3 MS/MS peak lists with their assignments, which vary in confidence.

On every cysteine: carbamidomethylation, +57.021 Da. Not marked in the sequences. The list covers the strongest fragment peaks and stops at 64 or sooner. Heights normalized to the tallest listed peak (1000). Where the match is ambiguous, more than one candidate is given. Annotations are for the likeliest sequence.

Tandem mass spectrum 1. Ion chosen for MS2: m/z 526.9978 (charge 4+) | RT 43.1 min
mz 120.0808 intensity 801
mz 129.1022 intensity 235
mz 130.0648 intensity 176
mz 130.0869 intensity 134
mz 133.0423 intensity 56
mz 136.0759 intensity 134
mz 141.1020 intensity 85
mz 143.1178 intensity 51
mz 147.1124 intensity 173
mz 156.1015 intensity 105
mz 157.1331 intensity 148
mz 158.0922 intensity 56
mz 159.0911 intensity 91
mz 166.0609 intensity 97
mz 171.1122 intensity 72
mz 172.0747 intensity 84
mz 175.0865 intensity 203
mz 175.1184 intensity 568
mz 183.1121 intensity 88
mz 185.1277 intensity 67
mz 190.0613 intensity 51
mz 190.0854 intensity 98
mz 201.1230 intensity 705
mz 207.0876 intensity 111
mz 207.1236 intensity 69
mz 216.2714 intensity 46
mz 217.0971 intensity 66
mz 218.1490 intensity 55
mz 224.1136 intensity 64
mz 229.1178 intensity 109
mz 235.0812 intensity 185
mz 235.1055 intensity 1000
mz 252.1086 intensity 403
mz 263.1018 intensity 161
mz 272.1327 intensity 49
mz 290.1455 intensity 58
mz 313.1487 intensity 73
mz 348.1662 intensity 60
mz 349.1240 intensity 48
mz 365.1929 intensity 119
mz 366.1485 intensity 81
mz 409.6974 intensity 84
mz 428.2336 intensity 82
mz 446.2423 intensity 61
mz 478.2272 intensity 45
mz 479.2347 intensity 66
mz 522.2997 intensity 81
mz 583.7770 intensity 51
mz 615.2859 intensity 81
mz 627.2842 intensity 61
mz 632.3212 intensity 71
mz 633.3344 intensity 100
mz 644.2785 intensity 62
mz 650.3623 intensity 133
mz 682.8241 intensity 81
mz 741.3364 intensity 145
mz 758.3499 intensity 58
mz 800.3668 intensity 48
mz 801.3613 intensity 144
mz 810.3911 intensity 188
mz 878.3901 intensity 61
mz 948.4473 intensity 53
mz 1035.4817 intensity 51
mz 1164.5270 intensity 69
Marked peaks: y1 = 175.12, y2 = 290.15, y3 = 446.24, y5 = 632.32, y6^2+ = 409.70, y7^2+ = 478.23, y9^2+ = 583.78, y11^2+ = 682.82, b2 = 263.10, b5 = 627.28, b6 = 741.34, b16^3+ = 644.28, y1-NH3 = 158.09, y2-H2O = 272.13, y3-H2O = 428.23, y5-NH3 = 615.29, y6-H2O = 800.37, y6-NH3 = 801.36, a2 = 235.11, int(NH-CO) = 224.11, int(NH) = 252.11, int(NPT) = 313.15, int(LNH) = 365.19, int(NHN) = 366.15, int(LNHN) = 479.23, F immonium = 120.08, W immonium = 159.09
Peptide call: DFLNHNPTNPHWADRDR (confidence 0.99)
Bonds covered: 10 of 16

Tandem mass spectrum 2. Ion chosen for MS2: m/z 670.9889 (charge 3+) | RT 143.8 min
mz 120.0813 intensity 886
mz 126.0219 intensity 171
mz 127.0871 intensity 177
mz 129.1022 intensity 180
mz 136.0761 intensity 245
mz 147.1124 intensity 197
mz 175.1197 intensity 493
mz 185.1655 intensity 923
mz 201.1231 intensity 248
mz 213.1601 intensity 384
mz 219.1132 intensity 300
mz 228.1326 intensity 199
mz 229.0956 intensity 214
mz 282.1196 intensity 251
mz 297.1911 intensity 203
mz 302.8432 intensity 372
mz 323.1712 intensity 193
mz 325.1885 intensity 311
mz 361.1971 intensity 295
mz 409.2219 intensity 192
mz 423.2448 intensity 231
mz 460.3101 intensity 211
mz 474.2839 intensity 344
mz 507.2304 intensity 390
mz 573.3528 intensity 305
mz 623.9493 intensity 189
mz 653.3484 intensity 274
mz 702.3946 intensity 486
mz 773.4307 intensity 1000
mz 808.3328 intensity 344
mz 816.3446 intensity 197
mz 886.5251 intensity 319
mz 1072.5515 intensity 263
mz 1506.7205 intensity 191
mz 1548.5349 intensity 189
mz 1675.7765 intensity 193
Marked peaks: y1 = 175.12, y2 = 361.20, y3 = 474.28, y4 = 573.35, y5 = 702.39, y6 = 773.43, y7 = 886.53, b3 = 282.12, b6 = 507.23, b9 = 808.33, int(PGAP) = 323.17
Peptide call: SGHPGAPM[Oxidation]GMADIAEVLWR (confidence 0.70); SGHPGAPMGM[Oxidation]ADIAEVLWR (confidence 0.30)
These differ only in where the modification sits.

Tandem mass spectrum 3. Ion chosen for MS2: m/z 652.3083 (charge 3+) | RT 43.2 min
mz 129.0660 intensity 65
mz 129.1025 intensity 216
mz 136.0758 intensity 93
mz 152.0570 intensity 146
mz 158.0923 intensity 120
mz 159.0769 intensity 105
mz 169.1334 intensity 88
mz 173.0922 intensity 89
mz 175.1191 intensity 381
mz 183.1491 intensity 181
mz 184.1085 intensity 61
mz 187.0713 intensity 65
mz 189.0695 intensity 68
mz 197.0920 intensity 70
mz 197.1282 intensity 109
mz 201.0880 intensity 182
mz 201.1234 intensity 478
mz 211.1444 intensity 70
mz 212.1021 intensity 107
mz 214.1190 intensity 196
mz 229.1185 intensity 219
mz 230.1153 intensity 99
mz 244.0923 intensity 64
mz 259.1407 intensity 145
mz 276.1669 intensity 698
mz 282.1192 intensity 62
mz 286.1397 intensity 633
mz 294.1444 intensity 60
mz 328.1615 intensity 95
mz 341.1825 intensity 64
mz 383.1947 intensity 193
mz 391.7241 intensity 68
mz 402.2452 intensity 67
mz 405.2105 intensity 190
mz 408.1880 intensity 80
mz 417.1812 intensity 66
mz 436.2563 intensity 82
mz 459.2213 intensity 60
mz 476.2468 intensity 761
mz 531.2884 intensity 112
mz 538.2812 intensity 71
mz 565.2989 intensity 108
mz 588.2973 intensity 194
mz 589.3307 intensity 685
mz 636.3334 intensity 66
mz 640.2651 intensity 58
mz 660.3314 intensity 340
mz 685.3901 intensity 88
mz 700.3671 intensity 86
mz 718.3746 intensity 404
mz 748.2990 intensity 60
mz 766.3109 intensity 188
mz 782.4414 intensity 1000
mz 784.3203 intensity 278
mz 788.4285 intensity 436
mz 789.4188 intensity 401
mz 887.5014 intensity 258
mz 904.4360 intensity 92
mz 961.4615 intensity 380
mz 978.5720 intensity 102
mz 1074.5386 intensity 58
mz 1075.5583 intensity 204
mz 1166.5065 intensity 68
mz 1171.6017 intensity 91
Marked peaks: y1 = 175.12, y2 = 276.17, y3 = 405.21, y4 = 476.25, y5 = 589.33, y6 = 718.37, y7 = 789.42, y8 = 904.44, y9 = 961.46, y10 = 1074.54, y11 = 1171.60, b2 = 129.07, b3 = 230.12, b7 = 640.27, b9 = 784.32, b13 = 1166.51, y1-NH3 = 158.09, y2-NH3 = 259.14, y4-NH3 = 459.22, y6-H2O = 700.37, b3-H2O = 212.10, b9-H2O = 766.31, int(GT) = 159.08, int(TA) = 173.09, int(PL-CO) = 183.15, int(AD) = 187.07, int(AE) = 201.09, int(PL) = 211.14, int(GDA) = 244.09, int(SHG) = 282.12, int(LGD) = 286.14, int(PLGD) = 383.19
Peptide call: AGTADSHGSPLGDAEIAETR (confidence 0.99)
Bonds covered: 14 of 19

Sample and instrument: Species in the dataset: Candida albicans and Proteus mirabilis HI4320. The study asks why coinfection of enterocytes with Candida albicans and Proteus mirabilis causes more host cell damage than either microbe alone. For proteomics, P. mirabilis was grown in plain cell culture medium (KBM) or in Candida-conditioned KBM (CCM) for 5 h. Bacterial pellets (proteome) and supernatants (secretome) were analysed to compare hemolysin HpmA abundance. Pellets were bead-beaten in SDS lysis buffer; supernatants were concentrated on C4 SPE. Proteins were reduced, alkylated, acetone-precipitated and digested with trypsin/LysC. Nano-LC on a 50 cm C18 column, positive ESI, Q Exactive HF data-dependent Top15 HCD, label-free. Proteins were subjected to digestion with trypsin. The instrument used was Q Exactive HF.